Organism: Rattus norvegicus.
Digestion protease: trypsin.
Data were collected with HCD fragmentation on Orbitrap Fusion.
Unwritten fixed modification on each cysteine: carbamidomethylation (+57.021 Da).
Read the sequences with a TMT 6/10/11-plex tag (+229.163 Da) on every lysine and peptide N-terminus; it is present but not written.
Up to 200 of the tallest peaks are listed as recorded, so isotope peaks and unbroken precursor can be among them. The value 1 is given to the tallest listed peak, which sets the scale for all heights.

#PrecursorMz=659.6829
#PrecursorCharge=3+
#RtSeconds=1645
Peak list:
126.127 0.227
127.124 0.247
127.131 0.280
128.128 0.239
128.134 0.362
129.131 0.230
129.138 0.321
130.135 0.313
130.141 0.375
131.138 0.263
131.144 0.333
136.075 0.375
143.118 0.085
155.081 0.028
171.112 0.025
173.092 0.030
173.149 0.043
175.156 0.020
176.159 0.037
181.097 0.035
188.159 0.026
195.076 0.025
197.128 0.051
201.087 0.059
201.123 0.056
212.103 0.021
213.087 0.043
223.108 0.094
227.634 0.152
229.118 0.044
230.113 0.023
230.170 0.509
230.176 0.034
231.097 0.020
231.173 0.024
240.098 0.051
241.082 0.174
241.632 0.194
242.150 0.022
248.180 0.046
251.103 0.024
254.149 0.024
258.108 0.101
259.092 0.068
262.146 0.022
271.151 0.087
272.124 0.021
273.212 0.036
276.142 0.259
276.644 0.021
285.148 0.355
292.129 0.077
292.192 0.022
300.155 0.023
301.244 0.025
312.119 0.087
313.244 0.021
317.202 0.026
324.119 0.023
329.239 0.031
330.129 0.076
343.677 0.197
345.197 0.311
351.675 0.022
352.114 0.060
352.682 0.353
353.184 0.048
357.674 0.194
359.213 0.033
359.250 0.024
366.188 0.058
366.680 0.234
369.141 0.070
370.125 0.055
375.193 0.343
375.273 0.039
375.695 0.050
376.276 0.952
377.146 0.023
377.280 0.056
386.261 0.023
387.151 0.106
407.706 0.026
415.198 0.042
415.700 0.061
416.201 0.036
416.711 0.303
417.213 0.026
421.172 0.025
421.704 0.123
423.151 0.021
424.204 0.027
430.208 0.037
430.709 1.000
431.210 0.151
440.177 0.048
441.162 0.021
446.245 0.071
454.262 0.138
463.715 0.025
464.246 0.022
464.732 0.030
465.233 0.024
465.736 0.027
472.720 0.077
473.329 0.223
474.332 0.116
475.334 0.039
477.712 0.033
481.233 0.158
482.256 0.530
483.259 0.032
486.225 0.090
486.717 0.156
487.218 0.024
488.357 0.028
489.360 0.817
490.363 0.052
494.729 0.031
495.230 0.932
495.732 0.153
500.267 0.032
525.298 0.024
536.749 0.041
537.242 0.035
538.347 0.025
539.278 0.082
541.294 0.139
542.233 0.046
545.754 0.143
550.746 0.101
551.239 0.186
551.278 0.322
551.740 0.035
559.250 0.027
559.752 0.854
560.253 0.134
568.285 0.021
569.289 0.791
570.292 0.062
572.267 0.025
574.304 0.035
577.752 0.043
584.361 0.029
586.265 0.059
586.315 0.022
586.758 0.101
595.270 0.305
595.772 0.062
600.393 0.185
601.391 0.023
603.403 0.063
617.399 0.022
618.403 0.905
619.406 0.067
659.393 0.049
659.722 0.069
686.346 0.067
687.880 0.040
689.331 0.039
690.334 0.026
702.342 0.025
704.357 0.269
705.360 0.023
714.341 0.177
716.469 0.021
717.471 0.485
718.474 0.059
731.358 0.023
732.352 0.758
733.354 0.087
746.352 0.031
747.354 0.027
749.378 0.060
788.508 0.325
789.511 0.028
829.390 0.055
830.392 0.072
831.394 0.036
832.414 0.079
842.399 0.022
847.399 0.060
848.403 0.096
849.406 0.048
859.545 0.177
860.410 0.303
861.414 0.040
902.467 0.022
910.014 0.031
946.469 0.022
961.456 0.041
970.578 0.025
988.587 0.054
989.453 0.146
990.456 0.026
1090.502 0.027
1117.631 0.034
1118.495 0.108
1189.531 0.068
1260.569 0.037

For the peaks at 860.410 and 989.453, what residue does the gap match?
The difference is 129.043, which corresponds to glutamate (E), residue mass 129.043.

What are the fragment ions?
  126.127 tag reporter
  127.124 tag reporter
  127.131 tag reporter
  128.128 tag reporter
  128.134 tag reporter
  129.131 tag reporter
  129.138 tag reporter
  130.135 tag reporter
  130.141 tag reporter
  131.138 tag reporter
  131.144 tag reporter
  136.075 imm(Y)
  143.118 int(AV-CO)
  171.112 int(AV)
  173.092 int(EA-CO)
  201.087 int(EA)
  201.123 int(VE-CO)
  223.108 int(SY-CO)
  229.118 int(VE)
  230.113 int(QE-CO)
  230.170 whole tag
  231.097 int(EE-CO)
  231.173 whole tag iso1
  240.098 int(QE-H2O)
  241.082 int(EE-H2O)
  241.632 b2^2+
  242.150 int(AAV)
  251.103 int(SY)
  258.108 int(QE)
  259.092 int(EE)
  272.124 int(EAA)
  276.142 b3-H2O^2+
  276.644 b3-H2O^2+ iso1
  285.148 b3^2+
  292.129 int(YQ)
  300.155 int(AVE)
  312.119 int(EEA-H2O)
  317.202 a1
  330.129 int(EEA)
  345.197 b1
  357.674 b4-H2O^2+
  359.250 y1-NH3
  366.680 b4^2+
  369.141 int(QEE-H2O)
  376.276 y1
  377.280 y1 iso1
  387.151 int(QEE)
  421.172 int(YQE)
  421.704 b5-H2O^2+
  430.709 b5^2+
  431.210 b5^2+ iso1
  454.262 a2
  464.246 b2-H2O
  482.256 b2
  483.259 b2 iso1
  486.225 b6-H2O^2+
  486.717 b6-NH3^2+
  487.218 b6-NH3^2+ iso1
  489.360 y2
  490.363 y2 iso1
  495.230 b6^2+
  495.732 b6^2+ iso1
  541.294 a3
  550.746 b7-H2O^2+
  551.239 b7-NH3^2+
  551.278 b3-H2O
  551.740 b7-NH3^2+ iso1
  559.752 b7^2+
  560.253 b7^2+ iso1
  569.289 b3
  570.292 b3 iso1
  586.265 b8-H2O^2+
  586.758 b8-NH3^2+
  595.270 b8^2+
  595.772 b8^2+ iso1
  600.393 y3-H2O
  601.391 y3-H2O iso1
  618.403 y3
  619.406 y3 iso1
  704.357 a4
  705.360 a4 iso1
  714.341 b4-H2O
  717.471 y4
  718.474 y4 iso1
  732.352 b4
  733.354 b4 iso1
  788.508 y5
  789.511 y5 iso1
  832.414 a5
  842.399 b5-H2O
  859.545 y6
  860.410 b5
  861.414 b5 iso1
  961.456 a6
  970.578 y7-H2O
  988.587 y7
  989.453 b6
  990.456 b6 iso1
  1090.502 a7
  1117.631 y8
  1118.495 b7
  1189.531 b8
  1260.569 b9

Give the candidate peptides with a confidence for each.
DHSYQEEAAVELK (0.99)